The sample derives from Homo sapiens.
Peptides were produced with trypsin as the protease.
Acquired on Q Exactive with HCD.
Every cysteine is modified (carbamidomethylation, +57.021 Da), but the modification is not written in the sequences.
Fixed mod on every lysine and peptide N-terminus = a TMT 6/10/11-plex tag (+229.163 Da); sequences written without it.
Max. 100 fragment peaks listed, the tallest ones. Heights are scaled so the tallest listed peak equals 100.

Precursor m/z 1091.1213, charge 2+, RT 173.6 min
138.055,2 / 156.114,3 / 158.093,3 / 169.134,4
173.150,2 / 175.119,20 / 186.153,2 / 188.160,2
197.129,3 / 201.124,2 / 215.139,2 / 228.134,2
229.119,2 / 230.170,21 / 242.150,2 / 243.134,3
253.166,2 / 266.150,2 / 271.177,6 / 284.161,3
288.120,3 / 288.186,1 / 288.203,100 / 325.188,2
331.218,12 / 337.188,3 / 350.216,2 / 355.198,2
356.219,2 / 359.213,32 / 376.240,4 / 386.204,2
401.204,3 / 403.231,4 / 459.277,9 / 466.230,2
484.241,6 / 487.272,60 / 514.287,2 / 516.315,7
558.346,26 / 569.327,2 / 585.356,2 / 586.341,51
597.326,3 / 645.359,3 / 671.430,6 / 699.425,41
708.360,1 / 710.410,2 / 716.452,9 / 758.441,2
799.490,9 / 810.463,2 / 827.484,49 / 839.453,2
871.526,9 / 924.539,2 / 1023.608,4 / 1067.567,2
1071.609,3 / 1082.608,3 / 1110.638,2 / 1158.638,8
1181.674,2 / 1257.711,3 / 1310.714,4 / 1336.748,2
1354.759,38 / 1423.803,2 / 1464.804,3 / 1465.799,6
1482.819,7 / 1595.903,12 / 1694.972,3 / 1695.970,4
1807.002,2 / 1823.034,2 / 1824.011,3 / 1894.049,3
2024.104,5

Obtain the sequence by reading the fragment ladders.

Converting the precursor at m/z 1091.1213 (2+) to neutral mass gives 2180.228 Da.

From a start of water plus a proton (19.018), the y ions read from the C-terminal end:
y1 175.119: +156.101 = R
y2 288.203: +113.084 = L/I
y3 403.231: +115.028 = D
y4 516.315: +113.084 = L/I
y5 645.359: +129.044 = E
y6 758.441: +113.082 = L/I
y7 871.526: +113.085 = L/I
y9 1071.609: +200.083 = a mass that would fit A + E
y10 1158.638: +87.029 = S
y11 1257.711: +99.073 = V
y12 1354.759: +97.048 = P
y13 1482.819: +128.060 = Q
y14 1595.903: +113.084 = L/I
y15 1694.972: +99.069 = V
y16 1823.034: +128.062 = Q
MH+ minus the last y ion: 358.20 = E with the terminal +229.16

From a start of one proton (1.007), the b ions read from the N-terminal end:
b1 359.213: +358.206 = E with the terminal +229.16
b2 487.272: +128.059 = Q
b3 586.341: +99.069 = V
b4 699.425: +113.084 = L/I
b5 827.484: +128.059 = Q
b6 924.539: +97.055 = P
b7 1023.608: +99.069 = V
b8 1110.638: +87.030 = S
b9 1181.674: +71.036 = A
b10 1310.714: +129.040 = E
b11 1423.803: +113.089 = L/I
b? 1894.049: +470.246 = an unread stretch
Final b -> MH+ less water: 269.18 = a mass that would fit L/I + R

Matched peptide: EQVLQPVSAELLELDIR. Calculated mass: 2180.226 Da. The steps do not tell L from I, so the letters chosen there are not shown by the ladders.

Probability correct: 0.99
Ion assignments:
175.119,y1
288.203,y2
403.231,y3
516.315,y4
645.359,y5
758.441,y6
871.526,y7
1071.609,y9
1158.638,y10
1257.711,y11
1354.759,y12
1482.819,y13
1595.903,y14
1694.972,y15
1823.034,y16
359.213,b1
487.272,b2
586.341,b3
699.425,b4
827.484,b5
924.539,b6
1023.608,b7
1110.638,b8
1181.674,b9
1310.714,b10
1423.803,b11
1894.049,b15
158.093,y1-17
271.177,y2-17
386.204,y3-17
1336.748,y12-18
1464.804,y13-18
1465.799,y13-17
810.463,b5-17
331.218,a1
459.277,a2
558.346,a3
671.430,a4
799.490,a5
1082.608,parent-17^2
169.134,PV-28 internal
197.129,PV internal
201.124,LD-28 internal
215.139,EL-28 internal
228.134,QV internal
229.119,LD internal
242.150,LQ internal
243.134,EL internal
266.150,PVS-18 internal
284.161,PVS internal
288.120,SAE internal
325.188,QPV internal
355.198,PVSA internal
356.219,ELL internal
401.204,SAEL internal
484.241,PVSAE internal
597.326,PVSAEL internal
230.170,intact tag
1695.970,y15 iso1